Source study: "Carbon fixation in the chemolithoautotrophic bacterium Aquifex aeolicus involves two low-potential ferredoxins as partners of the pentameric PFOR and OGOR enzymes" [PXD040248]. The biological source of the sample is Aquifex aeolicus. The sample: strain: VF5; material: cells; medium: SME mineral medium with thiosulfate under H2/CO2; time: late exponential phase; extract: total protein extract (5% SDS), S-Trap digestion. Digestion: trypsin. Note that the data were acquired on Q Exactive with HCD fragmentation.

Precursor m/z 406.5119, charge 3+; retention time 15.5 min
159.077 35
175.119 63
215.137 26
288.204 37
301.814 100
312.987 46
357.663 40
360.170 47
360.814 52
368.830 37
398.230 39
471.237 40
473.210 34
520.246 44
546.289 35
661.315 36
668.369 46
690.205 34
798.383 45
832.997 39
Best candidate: GGSAM[+15.9949]HDEELR (almost certain, 99%)
PTMs: oxidation on M5
Molecular formula: C47H76N16O20S
Intensity explained: 29%
Protein: Acetylglutamate kinase (argB, O67848)
Residues: 31-41
Protein's organism: Aquifex aeolicus
Specificity: one end was not made by the enzyme
Order taken from the database: G1-A4
Labelled peaks:
175.12 → y1
288.20 → y2
546.29 → y4
661.32 → y5
798.38 → y6
473.21 → y7(2+)